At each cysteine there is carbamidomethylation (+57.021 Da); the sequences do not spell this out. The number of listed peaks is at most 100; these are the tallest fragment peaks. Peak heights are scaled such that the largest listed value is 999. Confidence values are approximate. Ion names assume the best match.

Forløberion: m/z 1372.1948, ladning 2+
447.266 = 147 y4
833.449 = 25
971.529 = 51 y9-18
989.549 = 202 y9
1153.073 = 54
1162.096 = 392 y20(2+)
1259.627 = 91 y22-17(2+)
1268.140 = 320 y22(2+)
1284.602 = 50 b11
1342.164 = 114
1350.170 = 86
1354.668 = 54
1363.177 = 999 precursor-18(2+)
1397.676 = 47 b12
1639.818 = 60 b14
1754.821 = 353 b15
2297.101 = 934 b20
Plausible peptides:
- AHPDVFNMMLQILEDGRLTDSKGR 90%
PTMs: none | Molecular formula: C117H191N35O37S2 | Calculated mass: 2742.3582 Da | Matched intensity: 92% | Backbone bonds with an ion: 7 of 23 | Measured neutral mass: 2742.375 Da

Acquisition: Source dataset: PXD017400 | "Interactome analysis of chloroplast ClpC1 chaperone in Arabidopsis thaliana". Sample source (organism): Arabidopsis thaliana. Experimental condition: material: rosette leaf, StrepTactin affinity eluate. Protein digestion was performed with trypsin. Mass spectrometer: Q Exactive.